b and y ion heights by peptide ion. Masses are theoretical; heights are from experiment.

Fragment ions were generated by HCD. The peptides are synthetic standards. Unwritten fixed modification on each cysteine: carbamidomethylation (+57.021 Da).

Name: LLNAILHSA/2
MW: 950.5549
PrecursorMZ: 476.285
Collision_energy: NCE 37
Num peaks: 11
177.087 5 y2
227.175 31 b2
314.146 100 y3
341.218 11 b3
412.255 21 b4
427.230 35 y4
525.340 2 b5
540.314 11 y5
611.351 11 y6
725.394 20 y7
838.478 5 y8

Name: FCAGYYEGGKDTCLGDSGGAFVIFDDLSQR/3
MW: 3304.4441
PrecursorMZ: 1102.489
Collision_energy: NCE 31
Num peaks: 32
175.119 22 y1
303.178 7 y2
308.106 40 b2
379.143 12 b3
390.210 17 y3
436.165 14 b4
497.254 5 y8 2+
503.294 49 y4
599.228 10 b5
618.321 53 y5
733.348 39 y6
762.292 4 b6
840.345 3 b15 2+
880.416 87 y7
891.334 5 b7
993.500 100 y8
998.396 3 b19 2+
1092.568 57 y9
1179.555 2 y22 2+
1208.066 6 y23 2+
1239.637 48 y10
1248.499 4 b11
1310.674 11 y11
1349.547 4 b12
1354.119 5 y25 2+
1367.695 14 y12
1424.717 20 y13
1435.651 3 y26 2+
1499.680 6 y28 2+
1511.749 18 y14
1626.776 3 y15
1683.797 12 y16

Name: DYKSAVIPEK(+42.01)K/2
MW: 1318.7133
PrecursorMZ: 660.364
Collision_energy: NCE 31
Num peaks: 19
147.113 6 y1
279.098 2 b2
317.218 27 y2
407.193 4 b3
446.261 3 y3
494.225 8 b4
521.319 19 y9 2+
543.314 100 y4
565.262 6 b5
602.850 6 y10 2+
656.398 21 y5
664.330 8 b6
755.466 10 y6
777.414 9 b7
826.503 14 y7
913.535 39 y8
1003.509 1 b9
1041.630 5 y9
1173.615 2 b10

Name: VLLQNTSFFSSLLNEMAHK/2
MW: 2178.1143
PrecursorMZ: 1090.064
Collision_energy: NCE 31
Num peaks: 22
213.160 100 b2
284.172 26 y2
326.244 26 b3
355.209 20 y3
454.302 14 b4
486.249 24 y4
568.345 7 b5
615.292 15 y5
669.393 8 b6
729.335 33 y6
842.419 36 y7
863.417 10 y15 2+
955.503 26 y8
983.988 13 y17 2+
1042.535 31 y9
1129.567 54 y10
1276.635 63 y11
1423.704 41 y12
1510.736 42 y13
1611.784 28 y14
1725.827 26 y15
1853.885 12 y16

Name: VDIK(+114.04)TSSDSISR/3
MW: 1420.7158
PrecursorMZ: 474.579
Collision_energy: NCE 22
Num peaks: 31
175.119 3 y1
188.121 2 y3 2+
215.103 39 b2
231.637 5 y4 2+
262.151 20 y2
285.666 4 b4 2+
289.151 3 y5 2+
328.187 6 b3
332.667 6 y6 2+
336.190 4 b5 2+
375.235 18 y3
376.183 5 y7 2+
423.222 2 b7 2+
426.707 7 y8 2+
462.267 39 y4
480.735 6 b8 2+
524.251 6 b9 2+
547.775 61 y9 2+
570.325 10 b4
577.294 37 y5
604.318 100 y10 2+
661.831 66 y11 2+
664.326 36 y6
671.372 9 b5
751.358 24 y7
758.404 5 b6
845.436 3 b7
852.406 27 y8
960.463 3 b8
1047.495 3 b9
1094.544 2 y9

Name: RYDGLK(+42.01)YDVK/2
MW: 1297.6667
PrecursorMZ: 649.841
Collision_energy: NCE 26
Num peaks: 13
147.113 26 y1
246.181 58 y2
361.208 5 y3
388.208 2 b6 2+
435.199 17 b3
524.271 5 y4
527.254 6 b8 2+
605.304 5 b5
775.410 15 b6
864.483 9 y7
938.473 5 b7
1053.500 100 b8
1152.568 23 b9

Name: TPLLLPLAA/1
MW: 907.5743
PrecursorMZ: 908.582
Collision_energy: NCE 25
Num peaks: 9
312.192 9 b3
371.229 44 y4
425.276 46 b4
484.313 15 y5
538.360 100 b5
597.397 2 y6
635.413 5 b6
748.497 10 b7
819.534 20 b8

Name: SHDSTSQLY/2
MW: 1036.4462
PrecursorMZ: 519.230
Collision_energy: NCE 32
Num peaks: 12
182.081 88 y1
225.098 28 b2
264.606 2 b5 2+
295.165 30 y2
308.122 4 b6 2+
340.125 23 b3
372.151 2 b7 2+
427.157 16 b4
528.205 32 b5
615.237 26 b6
743.295 100 b7
856.380 27 b8

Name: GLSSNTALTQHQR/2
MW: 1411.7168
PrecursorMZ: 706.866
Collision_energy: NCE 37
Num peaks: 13
171.113 41 b2
175.119 31 y1
258.145 14 b3
303.178 30 y2
440.236 33 y3
568.295 43 y4
669.343 95 y5
782.427 100 y6
853.464 85 y7
954.512 62 y8
1068.554 41 y9
1155.587 26 y10
1242.619 32 y11